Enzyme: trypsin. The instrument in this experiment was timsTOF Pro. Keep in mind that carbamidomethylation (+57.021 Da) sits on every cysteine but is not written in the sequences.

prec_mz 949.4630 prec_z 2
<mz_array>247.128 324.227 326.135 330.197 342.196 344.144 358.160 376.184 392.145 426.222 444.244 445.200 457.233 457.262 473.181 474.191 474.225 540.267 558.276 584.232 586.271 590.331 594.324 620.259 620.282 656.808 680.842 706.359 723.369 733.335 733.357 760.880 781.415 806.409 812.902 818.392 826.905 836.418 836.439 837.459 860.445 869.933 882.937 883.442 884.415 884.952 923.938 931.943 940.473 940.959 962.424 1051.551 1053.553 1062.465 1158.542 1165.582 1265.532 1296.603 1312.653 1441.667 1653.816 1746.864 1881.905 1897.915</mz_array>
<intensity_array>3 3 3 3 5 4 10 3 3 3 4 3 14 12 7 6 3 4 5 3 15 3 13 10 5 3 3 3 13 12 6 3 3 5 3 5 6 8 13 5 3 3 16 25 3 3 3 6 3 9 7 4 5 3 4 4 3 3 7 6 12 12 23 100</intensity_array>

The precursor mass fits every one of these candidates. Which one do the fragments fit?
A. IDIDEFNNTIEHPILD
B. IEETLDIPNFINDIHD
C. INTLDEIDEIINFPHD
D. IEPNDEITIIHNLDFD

Which one? A, IDIDEFNNTIEHPILD. The b and y ion matches total 15 for A, 2 for B, 1 for C and 1 for D.

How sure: high, 99%
Labelled peaks:
247.128 → y2
324.227 → internal-PIL
342.196 → b3
344.144 → internal-DID
358.160 → internal-IDE
392.145 → internal-DEF
457.233 → b4
457.262 → y4
558.276 → a5
586.271 → b5
594.324 → y5
723.369 → y6
733.335 → b6
826.905 → y14-NH3^2
836.439 → y7
882.937 → b15^2
883.442 → b15^2 iso1
884.415 → y15-NH3^2
940.473 → precursor-H2O^2
940.959 → precursor-NH3^2
1051.551 → y9
1062.465 → b9
1158.542 → b10-NH3
1165.582 → y10
1312.653 → y11
1441.667 → b12
1746.864 → b15-H2O
1897.915 → precursor